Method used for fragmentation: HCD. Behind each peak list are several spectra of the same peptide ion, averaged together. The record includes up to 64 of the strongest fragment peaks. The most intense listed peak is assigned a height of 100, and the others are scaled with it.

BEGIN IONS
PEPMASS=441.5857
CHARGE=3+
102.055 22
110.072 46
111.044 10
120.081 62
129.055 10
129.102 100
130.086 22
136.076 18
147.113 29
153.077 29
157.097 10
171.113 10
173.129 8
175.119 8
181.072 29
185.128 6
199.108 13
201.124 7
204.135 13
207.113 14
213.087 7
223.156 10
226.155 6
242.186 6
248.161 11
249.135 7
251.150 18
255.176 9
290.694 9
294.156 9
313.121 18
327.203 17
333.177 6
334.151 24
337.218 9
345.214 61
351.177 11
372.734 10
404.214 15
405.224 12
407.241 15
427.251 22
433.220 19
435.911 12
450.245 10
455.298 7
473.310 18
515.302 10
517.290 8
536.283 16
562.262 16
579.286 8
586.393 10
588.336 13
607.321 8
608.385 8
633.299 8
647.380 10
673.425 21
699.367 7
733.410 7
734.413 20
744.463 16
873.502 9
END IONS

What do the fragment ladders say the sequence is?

Precursor m/z 441.5857 at 3+ works out to 1321.735 Da neutral mass.

y series, read from the C-terminus, starting from water plus a proton (19.018):
y1 147.113: +128.095 = K
y2 248.161: +101.048 = T
y3 345.214: +97.053 = P
y4 473.310: +128.096 = K
y5 586.393: +113.083 = L/I
y6 673.425: +87.032 = S
y7 744.463: +71.038 = A
y8 873.502: +129.039 = E
MH+ - last y ion: 449.24 = a gap, not read here

From the N-terminus, the b series, with one proton (1.007) as its origin:
b1 181.072: +180.065 = H with the terminal +43.01
b2 294.156: +113.084 = L/I
b3 351.177: +57.021 = G
b4 450.245: +99.068 = V
b5 579.286: +129.041 = E

Result: (carb)-HLGVEASLKPTK, 1321.735 Da (calculated). Caveat: nothing in these steps tells L from I.

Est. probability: 99%
Fragment annotation: {"immonium E": 102.055, "immonium H": 110.072, "y1-H2O": 129.102, "y1-NH3": 130.086, "y1": 147.113, "a1": 153.077, "b1": 181.072, "y2": 248.161, "b2": 294.156, "y3-H2O": 327.203, "y6++": 337.218, "y3": 345.214, "b3": 351.177, "y7++": 372.734, "prec-NH3+++": 435.911, "b4": 450.245, "y4-H2O": 455.298, "y4": 473.310, "y10++": 515.302, "b5": 579.286, "y5": 586.393, "y6": 673.425, "y7": 744.463, "y8": 873.502}